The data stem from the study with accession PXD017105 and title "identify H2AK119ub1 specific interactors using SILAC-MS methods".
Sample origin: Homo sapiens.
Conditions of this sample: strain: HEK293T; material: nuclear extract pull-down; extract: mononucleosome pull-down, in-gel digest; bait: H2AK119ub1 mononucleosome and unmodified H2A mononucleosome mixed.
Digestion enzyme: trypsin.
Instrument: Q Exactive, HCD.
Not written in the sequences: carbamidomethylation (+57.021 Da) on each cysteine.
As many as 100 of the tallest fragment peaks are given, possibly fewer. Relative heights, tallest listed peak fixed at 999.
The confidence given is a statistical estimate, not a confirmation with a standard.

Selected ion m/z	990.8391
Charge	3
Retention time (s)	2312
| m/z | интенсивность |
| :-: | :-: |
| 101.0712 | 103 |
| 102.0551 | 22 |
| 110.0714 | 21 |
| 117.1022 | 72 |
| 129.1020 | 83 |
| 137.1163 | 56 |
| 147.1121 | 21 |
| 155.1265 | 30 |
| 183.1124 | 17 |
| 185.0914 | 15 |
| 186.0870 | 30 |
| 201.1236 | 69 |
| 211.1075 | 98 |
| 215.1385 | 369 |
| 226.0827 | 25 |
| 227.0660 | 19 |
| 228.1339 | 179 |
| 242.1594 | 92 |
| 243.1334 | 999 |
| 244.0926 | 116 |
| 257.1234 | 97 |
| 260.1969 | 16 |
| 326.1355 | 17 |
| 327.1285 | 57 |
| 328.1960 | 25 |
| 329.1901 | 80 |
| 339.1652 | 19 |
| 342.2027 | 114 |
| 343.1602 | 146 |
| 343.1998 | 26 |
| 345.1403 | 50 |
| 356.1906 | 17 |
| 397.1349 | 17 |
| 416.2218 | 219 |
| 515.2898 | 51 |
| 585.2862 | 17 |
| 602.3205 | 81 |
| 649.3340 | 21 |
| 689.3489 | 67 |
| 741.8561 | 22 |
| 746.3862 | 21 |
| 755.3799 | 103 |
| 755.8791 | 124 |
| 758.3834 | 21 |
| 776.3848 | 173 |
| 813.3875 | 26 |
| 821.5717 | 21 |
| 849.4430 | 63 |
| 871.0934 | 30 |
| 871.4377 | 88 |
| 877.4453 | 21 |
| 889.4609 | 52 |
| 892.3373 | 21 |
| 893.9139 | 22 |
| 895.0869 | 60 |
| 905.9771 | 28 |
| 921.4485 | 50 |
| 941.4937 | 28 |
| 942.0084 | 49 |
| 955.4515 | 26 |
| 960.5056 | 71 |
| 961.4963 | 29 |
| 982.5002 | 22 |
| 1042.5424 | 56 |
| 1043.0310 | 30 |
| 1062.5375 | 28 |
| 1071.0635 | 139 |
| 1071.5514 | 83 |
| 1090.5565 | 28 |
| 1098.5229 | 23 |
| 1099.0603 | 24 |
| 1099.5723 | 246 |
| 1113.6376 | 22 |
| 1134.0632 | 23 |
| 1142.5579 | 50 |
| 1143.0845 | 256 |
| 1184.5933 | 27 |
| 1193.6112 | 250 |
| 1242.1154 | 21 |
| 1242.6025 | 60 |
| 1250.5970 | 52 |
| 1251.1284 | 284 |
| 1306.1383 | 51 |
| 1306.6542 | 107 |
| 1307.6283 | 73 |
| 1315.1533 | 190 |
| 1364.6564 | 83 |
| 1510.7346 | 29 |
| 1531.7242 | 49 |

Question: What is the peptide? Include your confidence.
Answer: IEVQDTSGGTTALR[+10.0083]PSASTQALSSSVSSSK[+8.0142]
Probability correct: 99%
Alternatives: none found

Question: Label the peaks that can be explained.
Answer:
| m/z | ion |
|---|---|
| 155.13 | y1 |
| 242.16 | y2 |
| 329.19 | y3 |
| 416.22 | y4 |
| 515.29 | y5 |
| 602.32 | y6 |
| 689.35 | y7 |
| 776.38 | y8 |
| 889.46 | y9 |
| 960.51 | y10 |
| 849.44 | y17^2 |
| 905.98 | y18^2 |
| 941.49 | y19^2 |
| 1042.54 | y21^2 |
| 1071.06 | y22^2 |
| 1099.57 | y23^2 |
| 1143.08 | y24^2 |
| 1193.61 | y25^2 |
| 1251.13 | y26^2 |
| 1315.15 | y27^2 |
| 243.13 | b2 |
| 342.20 | b3 |
| 585.29 | b5 |
| 137.12 | y1-H2O |
| 758.38 | y8-H2O |
| 1071.55 | y11-NH3 |
| 1062.54 | y22-NH3^2 |
| 1090.56 | y23-H2O^2 |
| 1184.59 | y25-H2O^2 |
| 1242.12 | y26-H2O^2 |
| 1242.60 | y26-NH3^2 |
| 1306.14 | y27-H2O^2 |
| 1306.65 | y27-NH3^2 |
| 215.14 | a2 |
| 183.11 | LS-H2O internal |
| 185.09 | PS internal |
| 201.12 | LS internal |
| 228.13 | VQ internal |
| 244.09 | QD internal |
| 327.13 | QDT-H2O internal |
| 343.16 | VQD internal |
| 345.14 | QDT internal |
| 101.07 | imm(Q) |
| 102.06 | imm(E) |

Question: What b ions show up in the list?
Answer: b2, b3 and b5.

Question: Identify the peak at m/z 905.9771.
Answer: m/z 905.9771, ion y18^2, the last 18 residues (LRPSASTQALSSSVSSSK), charge 2+.

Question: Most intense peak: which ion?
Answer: Identity of m/z 243.1334: b2 - the first 2 residues (IE), charge 1+.